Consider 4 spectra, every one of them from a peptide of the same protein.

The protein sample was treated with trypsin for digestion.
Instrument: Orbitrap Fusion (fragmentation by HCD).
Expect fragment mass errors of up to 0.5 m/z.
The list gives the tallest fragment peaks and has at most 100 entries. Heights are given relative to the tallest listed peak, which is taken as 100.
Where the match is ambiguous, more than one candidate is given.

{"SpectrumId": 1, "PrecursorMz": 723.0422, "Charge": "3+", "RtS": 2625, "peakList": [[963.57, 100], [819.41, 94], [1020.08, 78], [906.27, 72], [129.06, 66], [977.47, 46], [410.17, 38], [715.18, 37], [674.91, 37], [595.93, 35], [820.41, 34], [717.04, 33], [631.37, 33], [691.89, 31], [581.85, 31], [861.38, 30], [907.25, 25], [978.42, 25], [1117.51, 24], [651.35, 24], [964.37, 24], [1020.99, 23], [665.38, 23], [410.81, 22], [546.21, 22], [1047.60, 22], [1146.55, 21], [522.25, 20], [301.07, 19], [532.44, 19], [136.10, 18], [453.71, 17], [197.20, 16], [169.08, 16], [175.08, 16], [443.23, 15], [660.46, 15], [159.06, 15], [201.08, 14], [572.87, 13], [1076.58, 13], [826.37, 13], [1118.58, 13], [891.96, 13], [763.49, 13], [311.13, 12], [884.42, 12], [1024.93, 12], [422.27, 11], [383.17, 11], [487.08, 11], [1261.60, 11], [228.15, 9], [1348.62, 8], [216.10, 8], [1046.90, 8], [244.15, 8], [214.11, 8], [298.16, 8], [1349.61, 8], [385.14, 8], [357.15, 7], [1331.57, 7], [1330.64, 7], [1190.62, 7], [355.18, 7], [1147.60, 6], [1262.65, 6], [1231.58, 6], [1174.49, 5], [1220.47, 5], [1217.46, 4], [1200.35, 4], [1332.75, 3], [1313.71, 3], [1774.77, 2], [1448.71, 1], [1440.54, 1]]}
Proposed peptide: KIDSQRDFTVASPAEFVTR
Posterior probability: 0.99
Alternative assignments: none
Peak annotations: {"175.08": "y1+", "214.11": "a2+", "357.15": "b3+", "410.17": "y7++", "422.27": "b7++", "453.71": "y8++", "522.25": "y4+", "546.21": "b9++", "595.93": "b10++", "631.37": "b11++", "651.35": "y5+", "665.38": "b18+++", "674.91": "b12++", "717.04": "precursor-H2O+++", "819.41": "y7+", "820.41": "y7+ isotope", "826.37": "b7-NH3+", "906.27": "y8+ or y16++", "963.57": "y17++", "977.47": "y9+", "978.42": "y9+ isotope", "1020.08": "y18++", "1076.58": "y10+", "1190.62": "b10+", "1261.60": "b11+", "1262.65": "b11+ isotope", "1330.64": "b12-H2O+", "1331.57": "b12-NH3+", "1332.75": "b12-NH3+ isotope", "1348.62": "b12+", "1349.61": "b12+ isotope", "1774.77": "b16-H2O+"}

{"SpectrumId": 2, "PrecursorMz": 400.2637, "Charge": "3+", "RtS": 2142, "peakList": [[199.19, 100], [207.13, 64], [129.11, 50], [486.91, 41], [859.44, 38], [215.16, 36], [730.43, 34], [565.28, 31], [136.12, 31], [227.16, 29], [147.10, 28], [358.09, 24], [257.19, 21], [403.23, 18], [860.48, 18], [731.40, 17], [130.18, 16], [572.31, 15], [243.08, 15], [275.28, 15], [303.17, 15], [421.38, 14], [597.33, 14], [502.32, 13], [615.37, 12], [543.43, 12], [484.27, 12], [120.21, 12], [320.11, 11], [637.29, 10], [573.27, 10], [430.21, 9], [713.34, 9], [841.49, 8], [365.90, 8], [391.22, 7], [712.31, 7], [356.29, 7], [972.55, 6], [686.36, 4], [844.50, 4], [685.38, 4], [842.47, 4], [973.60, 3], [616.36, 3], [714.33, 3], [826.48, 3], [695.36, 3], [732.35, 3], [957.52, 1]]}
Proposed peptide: LLLEDLVKKK
Posterior probability: 0.99
Alternative assignments: none
Peak annotations: {"129.11": "y1-H2O+", "147.10": "y1+", "199.19": "a2+", "227.16": "b2+", "257.19": "y2-H2O+", "275.28": "y2+", "365.90": "y6++", "403.23": "y3+", "421.38": "y7-H2O++", "430.21": "y7++", "484.27": "y4-H2O+", "486.91": "y8++", "502.32": "y4+", "543.43": "y9++", "615.37": "y5+", "616.36": "y5+ isotope", "730.43": "y6+", "731.40": "y6+ isotope", "841.49": "y7-H2O+", "859.44": "y7+", "860.48": "y7+ isotope", "972.55": "y8+", "973.60": "y8+ isotope"}

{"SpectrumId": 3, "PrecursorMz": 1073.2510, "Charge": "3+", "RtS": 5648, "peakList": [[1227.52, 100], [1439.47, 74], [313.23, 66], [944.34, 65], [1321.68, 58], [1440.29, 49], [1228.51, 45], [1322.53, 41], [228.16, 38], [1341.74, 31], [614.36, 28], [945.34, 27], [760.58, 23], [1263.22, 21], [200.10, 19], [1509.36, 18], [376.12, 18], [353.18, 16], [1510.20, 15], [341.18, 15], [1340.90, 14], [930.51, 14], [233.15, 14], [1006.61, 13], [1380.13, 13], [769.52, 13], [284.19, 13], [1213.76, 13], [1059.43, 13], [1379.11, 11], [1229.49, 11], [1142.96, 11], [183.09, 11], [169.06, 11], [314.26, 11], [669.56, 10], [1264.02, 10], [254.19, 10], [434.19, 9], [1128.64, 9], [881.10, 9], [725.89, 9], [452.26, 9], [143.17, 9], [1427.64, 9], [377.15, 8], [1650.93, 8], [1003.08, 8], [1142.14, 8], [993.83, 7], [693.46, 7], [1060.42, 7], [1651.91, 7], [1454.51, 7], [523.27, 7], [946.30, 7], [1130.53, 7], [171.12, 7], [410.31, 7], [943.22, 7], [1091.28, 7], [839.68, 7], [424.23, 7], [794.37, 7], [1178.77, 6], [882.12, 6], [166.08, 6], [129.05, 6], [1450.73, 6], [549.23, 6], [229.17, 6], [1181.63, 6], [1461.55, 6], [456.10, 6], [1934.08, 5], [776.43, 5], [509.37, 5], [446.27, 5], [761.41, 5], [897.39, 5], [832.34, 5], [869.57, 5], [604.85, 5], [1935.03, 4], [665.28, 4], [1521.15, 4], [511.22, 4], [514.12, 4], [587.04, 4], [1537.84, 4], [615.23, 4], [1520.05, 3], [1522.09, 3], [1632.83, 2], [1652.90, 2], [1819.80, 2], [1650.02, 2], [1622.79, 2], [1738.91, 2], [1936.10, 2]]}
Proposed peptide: LGGIPVGVVAVETRTVELSIPADPANLDSEAK
Posterior probability: 0.99
Alternative assignments: none
Peak annotations: {"129.05": "y1-H2O+", "143.17": "a2+", "171.12": "b2+", "200.10": "a3+ or y2-H2O+", "228.16": "b3+", "313.23": "a4+", "341.18": "b4+", "410.31": "a5+", "424.23": "y8++", "434.19": "y4+", "509.37": "a6+", "549.23": "y5+", "614.36": "y12++", "693.46": "b8+", "725.89": "b15++", "776.43": "y7+", "839.68": "b17++", "930.51": "b19-H2O++", "944.34": "y9+", "945.34": "y9+ isotope", "1059.43": "y10+", "1060.42": "y10+ isotope", "1128.64": "y21++ or b23-H2O++", "1130.53": "y11+", "1213.76": "y23++", "1227.52": "y12+", "1228.51": "y12+ isotope", "1263.22": "y24++", "1340.90": "y13+ or y26++", "1427.64": "y14+", "1439.47": "y28++"}

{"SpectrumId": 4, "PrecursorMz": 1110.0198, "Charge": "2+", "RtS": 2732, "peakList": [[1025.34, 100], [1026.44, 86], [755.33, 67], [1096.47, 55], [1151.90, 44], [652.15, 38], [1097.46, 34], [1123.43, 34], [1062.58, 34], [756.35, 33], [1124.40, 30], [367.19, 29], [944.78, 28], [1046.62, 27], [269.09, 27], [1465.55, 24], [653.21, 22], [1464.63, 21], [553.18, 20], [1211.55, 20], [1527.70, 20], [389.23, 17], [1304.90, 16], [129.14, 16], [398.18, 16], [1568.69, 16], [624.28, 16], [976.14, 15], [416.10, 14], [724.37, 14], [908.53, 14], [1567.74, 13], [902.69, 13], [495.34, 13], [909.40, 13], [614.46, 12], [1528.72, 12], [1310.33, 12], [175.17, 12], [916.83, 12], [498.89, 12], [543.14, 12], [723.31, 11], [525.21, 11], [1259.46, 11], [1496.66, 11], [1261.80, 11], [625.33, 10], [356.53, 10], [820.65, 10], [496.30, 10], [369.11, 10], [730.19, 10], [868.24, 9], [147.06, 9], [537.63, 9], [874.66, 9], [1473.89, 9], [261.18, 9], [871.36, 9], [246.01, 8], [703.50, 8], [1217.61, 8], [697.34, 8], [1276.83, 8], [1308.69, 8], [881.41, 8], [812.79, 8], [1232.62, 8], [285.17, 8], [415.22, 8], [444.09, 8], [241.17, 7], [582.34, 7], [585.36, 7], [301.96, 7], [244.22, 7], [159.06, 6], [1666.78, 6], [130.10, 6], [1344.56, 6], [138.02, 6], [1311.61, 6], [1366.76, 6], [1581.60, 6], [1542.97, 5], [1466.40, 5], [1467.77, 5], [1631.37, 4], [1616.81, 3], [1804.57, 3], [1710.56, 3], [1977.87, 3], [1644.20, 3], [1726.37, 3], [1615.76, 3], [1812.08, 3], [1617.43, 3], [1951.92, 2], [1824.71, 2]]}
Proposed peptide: HMFHVAWVDPEDPYKGYK
Posterior probability: 0.99
Alternative assignments: none
Peak annotations: {"129.14": "y1-H2O+", "147.06": "y1+", "159.06": "imm W", "241.17": "a2+", "269.09": "b2+", "367.19": "y3+", "398.18": "b3-H2O+", "416.10": "b3+", "495.34": "y4+", "525.21": "a4+", "553.18": "b4+", "624.28": "a5+", "652.15": "b5+", "653.21": "b5+ isotope", "723.31": "b6+", "755.33": "y6+", "756.35": "y6+ isotope", "881.41": "a7+", "902.69": "y15++", "909.40": "b7+", "976.14": "y16++", "1096.47": "y9+", "1097.46": "y9+ isotope", "1123.43": "b9+", "1124.40": "b9+ isotope", "1211.55": "y10+", "1464.63": "b12+", "1465.55": "b12+ isotope", "1496.66": "y12+", "1567.74": "y13+", "1568.69": "y13+ isotope", "1666.78": "y14+", "1824.71": "a15+"}

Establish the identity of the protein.
Acetyl-CoA carboxylase 1 (Acaca, Q5SWU9).